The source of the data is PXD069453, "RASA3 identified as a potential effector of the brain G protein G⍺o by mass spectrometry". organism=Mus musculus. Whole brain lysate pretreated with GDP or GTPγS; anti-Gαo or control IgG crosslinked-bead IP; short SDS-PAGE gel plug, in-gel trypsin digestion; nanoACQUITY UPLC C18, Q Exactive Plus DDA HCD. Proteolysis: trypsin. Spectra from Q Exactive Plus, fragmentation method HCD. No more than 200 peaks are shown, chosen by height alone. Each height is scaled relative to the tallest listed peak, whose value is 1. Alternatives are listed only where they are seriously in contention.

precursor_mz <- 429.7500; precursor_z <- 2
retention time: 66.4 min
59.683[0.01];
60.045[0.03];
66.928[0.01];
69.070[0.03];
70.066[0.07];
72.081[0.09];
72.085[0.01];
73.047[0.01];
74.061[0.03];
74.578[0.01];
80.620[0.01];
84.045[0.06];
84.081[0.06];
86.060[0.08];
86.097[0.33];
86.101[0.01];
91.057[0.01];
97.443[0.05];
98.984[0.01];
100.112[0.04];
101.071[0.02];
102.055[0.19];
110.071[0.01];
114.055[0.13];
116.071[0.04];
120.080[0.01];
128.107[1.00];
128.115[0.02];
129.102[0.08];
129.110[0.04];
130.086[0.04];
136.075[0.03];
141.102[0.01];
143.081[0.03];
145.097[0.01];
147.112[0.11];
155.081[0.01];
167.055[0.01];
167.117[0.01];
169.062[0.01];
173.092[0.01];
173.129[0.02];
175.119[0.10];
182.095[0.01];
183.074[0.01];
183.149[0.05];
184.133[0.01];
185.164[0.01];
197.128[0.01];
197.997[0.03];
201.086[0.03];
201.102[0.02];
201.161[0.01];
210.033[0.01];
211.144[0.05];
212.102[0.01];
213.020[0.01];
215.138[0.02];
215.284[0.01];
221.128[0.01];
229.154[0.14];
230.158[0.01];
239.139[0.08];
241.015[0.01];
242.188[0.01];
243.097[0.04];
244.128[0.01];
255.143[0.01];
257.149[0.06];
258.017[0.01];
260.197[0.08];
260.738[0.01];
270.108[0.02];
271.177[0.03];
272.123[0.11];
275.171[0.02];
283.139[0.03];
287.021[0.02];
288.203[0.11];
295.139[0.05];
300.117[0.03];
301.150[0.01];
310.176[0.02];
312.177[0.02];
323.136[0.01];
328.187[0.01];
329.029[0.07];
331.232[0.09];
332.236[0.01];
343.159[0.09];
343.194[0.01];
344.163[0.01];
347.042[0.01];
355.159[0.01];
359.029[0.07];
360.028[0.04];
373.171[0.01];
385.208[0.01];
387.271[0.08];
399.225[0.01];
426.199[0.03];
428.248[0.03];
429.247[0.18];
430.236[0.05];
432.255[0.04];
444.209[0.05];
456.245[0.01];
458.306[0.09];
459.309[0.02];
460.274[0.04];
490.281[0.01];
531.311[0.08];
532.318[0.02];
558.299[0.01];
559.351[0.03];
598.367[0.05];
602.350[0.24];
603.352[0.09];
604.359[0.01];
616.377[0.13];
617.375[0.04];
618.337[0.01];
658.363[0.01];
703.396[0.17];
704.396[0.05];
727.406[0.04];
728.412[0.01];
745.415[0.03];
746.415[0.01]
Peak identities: 147.112 [y1 +K], 260.197 [y2 +L], 331.232 [y3 +A], 460.274 [y4 +E], 531.311 [y5 +A], 602.350 [y6 +A], 703.396 [y7 +T], 257.149 [b2 +(ac)-IT], 328.187 [b3 +A], 399.225 [b4 +A], 129.102 [y1-H2O], 130.086 [y1-NH3], 242.188 [y2-H2O], 343.194 [y7-H2O++], 239.139 [b2-H2O], 310.176 [b3-H2O], 128.107 [a1], 229.154 [a2], 143.081 [internal-AA], 145.097 [internal-TA-CO], 155.081 [internal-TA-H2O], 173.092 [internal-TA], 183.074 [internal-AE-H2O], 201.086 [internal-AE], 244.128 [internal-TAA], 272.123 [internal-AAE], 343.159 [internal-AAEA], 373.171 [internal-TAAE], 385.208 [internal-AEAL], 74.061 [imm(T)], 84.045 [imm(E-H2O)], 84.081 [imm(K-NH3)], 86.097 [imm(L/I)], 102.055 [imm(E)], 129.110 [a1 M+1], 230.158 [a2 M+1], 332.236 [y3 M+1], 344.163 [internal-AAEA M+1], 532.318 [y5 M+1], 603.352 [y6 M+1], 604.359 [y6 M+2], 704.396 [y7 M+1]
Candidate sequences:
- (ac)-ITAAEALK - 0.85
Chemical formula: C38H67N9O13; Intensity explained: 56%; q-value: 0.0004; From protein: Calcium/calmodulin-dependent protein kinase type II subunit alpha (Camk2a, P11798); Species: Mus musculus; Precursor neutral mass: 857.485 Da